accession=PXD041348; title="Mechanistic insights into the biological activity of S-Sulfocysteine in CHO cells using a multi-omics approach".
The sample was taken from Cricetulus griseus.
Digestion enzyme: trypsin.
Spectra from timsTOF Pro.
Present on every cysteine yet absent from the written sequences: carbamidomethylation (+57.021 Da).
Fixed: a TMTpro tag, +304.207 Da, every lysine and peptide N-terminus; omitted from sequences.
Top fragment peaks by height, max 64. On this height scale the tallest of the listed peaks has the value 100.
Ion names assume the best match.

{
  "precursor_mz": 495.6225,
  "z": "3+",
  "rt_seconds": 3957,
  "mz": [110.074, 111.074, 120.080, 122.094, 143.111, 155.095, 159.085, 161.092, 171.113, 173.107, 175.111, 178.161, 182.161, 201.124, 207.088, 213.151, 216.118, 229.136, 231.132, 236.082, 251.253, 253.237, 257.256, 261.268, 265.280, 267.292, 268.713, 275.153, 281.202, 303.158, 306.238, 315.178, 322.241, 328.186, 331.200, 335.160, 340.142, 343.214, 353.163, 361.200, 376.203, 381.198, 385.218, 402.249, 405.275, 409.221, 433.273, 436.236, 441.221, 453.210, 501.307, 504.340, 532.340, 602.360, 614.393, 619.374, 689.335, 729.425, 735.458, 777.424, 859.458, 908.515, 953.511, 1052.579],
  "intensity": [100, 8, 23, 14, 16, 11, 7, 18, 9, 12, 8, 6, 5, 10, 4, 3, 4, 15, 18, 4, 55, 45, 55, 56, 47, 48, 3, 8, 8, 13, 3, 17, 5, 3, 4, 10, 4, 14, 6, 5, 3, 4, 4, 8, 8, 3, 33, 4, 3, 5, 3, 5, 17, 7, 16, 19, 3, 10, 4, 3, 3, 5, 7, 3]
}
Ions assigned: 402.249: y4; 501.307: y5 +V; 614.393: y6 +L; 729.425: y7 +D; 953.511: y9 +SH; 1052.579: y10 +V; 433.273: b1 +Q; 532.340: b2 +V; 619.374: b3 +S; 436.236: b5²⁺ +HD; 385.218: y4-NH3; 405.275: a1; 504.340: a2; 328.186: DLV internal; 453.210: SHDL internal; 110.074: H immonium
Leading candidate: QVSHDLVAVGR - confident
Molecular formula: C58[13C]7H110N18[15N]2O19; Monoisotopic mass: 1483.8432 Da; Error: +1.7 ppm; Cleavages seen: 7 of 10; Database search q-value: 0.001